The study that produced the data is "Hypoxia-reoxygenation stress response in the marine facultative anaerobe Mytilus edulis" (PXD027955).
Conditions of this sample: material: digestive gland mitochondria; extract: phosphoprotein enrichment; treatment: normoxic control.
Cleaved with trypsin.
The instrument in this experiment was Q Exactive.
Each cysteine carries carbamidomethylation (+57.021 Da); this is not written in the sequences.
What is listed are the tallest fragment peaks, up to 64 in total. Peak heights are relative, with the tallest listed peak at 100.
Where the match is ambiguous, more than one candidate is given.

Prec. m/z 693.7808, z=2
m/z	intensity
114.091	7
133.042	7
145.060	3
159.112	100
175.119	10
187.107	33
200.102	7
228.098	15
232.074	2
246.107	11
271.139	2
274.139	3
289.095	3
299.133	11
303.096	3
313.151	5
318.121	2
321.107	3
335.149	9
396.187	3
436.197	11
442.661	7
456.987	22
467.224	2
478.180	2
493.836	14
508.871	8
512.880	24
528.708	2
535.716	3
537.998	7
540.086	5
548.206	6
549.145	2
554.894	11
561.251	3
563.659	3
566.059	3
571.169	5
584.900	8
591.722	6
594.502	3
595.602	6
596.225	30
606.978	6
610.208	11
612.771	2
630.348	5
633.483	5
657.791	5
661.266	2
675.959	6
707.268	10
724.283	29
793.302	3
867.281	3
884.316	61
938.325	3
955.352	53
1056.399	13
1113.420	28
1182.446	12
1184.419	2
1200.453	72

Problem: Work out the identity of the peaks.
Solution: 175.119 = y1 +R; 335.149 = y2 +C; 436.197 = y3 +T; 596.225 = y4 +C; 724.283 = y5 +Q; 884.316 = y6 +C; 442.661 = y6(2+); 955.352 = y7 +A; 478.180 = y7(2+); 1056.399 = y8 +T; 528.708 = y8(2+); 1113.420 = y9 +G; 1200.453 = y10 +S; 187.107 = b2 +SV; 274.139 = b3 +S; 318.121 = y2-17; 867.281 = y6-17; 938.325 = y7-17; 548.206 = y9-18(2+); 1182.446 = y10-18; 591.722 = y10-18(2+); 313.151 = b4-18; 159.112 = a2; 145.060 = int SG; 228.098 = int SGT-18; 232.074 = int AC; 246.107 = int SGT; 289.095 = int CQ; 133.042 = immonium C(cam)

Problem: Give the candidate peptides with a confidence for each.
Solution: SVSGTACQCTCR (confidence 99%)

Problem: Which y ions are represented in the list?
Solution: y1, y2, y3, y4, y5, y6, y7, y8, y9 and y10.